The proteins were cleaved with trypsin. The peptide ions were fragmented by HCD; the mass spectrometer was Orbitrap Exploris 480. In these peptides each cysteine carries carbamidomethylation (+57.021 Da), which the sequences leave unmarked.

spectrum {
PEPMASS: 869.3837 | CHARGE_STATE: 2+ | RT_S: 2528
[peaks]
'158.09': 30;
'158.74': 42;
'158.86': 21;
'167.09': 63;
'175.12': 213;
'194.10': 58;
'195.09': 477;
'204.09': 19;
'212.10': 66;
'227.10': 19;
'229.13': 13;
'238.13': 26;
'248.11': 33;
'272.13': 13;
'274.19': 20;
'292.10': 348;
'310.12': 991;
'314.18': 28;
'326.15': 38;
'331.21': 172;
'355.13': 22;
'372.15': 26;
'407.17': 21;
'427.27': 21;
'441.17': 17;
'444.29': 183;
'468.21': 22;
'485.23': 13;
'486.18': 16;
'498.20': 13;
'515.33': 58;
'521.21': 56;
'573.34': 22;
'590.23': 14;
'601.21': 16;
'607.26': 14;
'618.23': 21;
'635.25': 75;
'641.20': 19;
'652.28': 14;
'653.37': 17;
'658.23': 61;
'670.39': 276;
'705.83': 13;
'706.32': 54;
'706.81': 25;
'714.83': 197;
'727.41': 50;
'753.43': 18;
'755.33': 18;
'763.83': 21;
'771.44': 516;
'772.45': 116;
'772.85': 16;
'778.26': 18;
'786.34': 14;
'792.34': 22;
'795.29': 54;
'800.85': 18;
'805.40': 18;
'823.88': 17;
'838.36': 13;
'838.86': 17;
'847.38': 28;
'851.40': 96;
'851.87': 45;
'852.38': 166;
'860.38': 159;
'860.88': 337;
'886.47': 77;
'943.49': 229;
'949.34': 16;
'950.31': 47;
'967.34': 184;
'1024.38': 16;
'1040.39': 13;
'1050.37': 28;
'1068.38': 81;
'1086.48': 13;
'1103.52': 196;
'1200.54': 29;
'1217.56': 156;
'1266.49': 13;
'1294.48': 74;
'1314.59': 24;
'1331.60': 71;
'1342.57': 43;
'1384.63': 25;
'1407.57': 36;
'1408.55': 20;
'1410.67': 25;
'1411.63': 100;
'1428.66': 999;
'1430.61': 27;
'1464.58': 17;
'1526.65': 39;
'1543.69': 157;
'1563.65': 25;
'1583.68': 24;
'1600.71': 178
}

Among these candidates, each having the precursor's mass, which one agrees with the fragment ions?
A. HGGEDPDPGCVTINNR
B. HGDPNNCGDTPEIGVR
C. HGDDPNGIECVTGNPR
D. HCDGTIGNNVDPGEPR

Answer: B

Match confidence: 0.99
Fragment ions:
158.09,y1-NH3
167.09,a2
175.12,y1
195.09,b2
212.10,internal-PN
227.10,internal-PE
274.19,y2
292.10,b3-H2O
310.12,b3
314.18,y3-NH3
326.15,internal-PNN
331.21,y3
407.17,b4
427.27,y4-NH3
441.17,internal-DPNN
444.29,y4
486.18,internal-PNNC
521.21,b5
573.34,y5
607.26,a6
618.23,b6-NH3
635.25,b6
658.23,internal-PNNCGD
670.39,y6
705.83,y13-H2O++
706.32,y13-NH3++
714.83,y13++
753.43,y7-H2O
763.83,y14-NH3++
771.44,y7
778.26,b7-NH3
792.34,y15-NH3++
795.29,b7
800.85,y15++
860.38,precursor-H2O++
860.88,precursor-NH3++
886.47,y8
943.49,y9
950.31,b9-NH3
967.34,b9
1040.39,a10
1050.37,b10-H2O
1068.38,b10
1103.52,y10
1200.54,y11-NH3
1217.56,y11
1266.49,a12
1294.48,b12
1331.60,y12
1407.57,b13
1411.63,y13-NH3
1428.66,y13
1464.58,b14
1526.65,y14-NH3
1543.69,y14
1563.65,b15
1583.68,y15-NH3
1600.71,y15